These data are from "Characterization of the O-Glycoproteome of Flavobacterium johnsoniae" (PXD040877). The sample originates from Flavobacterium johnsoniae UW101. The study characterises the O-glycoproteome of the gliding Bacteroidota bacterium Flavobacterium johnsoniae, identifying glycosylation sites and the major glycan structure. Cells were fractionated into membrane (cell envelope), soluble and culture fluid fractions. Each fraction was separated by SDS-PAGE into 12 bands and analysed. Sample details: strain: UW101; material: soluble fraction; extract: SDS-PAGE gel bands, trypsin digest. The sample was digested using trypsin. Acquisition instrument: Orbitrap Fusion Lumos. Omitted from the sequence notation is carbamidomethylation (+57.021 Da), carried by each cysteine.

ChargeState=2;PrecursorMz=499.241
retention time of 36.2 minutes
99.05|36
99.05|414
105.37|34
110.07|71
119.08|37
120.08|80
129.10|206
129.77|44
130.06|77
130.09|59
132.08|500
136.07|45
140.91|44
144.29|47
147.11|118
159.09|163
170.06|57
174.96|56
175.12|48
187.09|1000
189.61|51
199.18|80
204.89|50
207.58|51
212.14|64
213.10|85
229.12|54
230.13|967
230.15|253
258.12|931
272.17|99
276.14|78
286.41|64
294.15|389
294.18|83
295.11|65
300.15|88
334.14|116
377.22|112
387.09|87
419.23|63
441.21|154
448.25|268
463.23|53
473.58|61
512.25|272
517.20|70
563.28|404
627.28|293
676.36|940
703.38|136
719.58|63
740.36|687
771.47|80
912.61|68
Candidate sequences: {"AWLDAFM(ox)K": "99%"}
PTMs: oxidation on M7
Formula: C47H68N10O12S
Matched intensity: 63%
Cleavages seen: 6 of 7
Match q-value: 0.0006
Protein: Exodeoxyribonuclease III Xth (Fjoh_0832, A5FLQ0)
Position in protein: 176-183
Protein's organism: Flavobacterium johnsoniae
Observed mass: 996.467 Da
Order taken from the database: A1-W2
Annotation: {"120.08": "immonium F", "129.10": "y1-H2O+", "130.09": "y1-NH3+", "147.11": "y1+", "159.09": "immonium W", "230.13": "a2+", "230.15": "y2-CH4SO+", "258.12": "b2+", "276.14": "y2-H2O+", "294.15": "y2+", "300.15": "internal LDA", "334.14": "internal DAF", "377.22": "y3-CH4SO+", "441.21": "y3+", "448.25": "y4-CH4SO+", "512.25": "y4+", "563.28": "y5-CH4SO+", "627.28": "y5+", "676.36": "y6-CH4SO+", "740.36": "y6+"}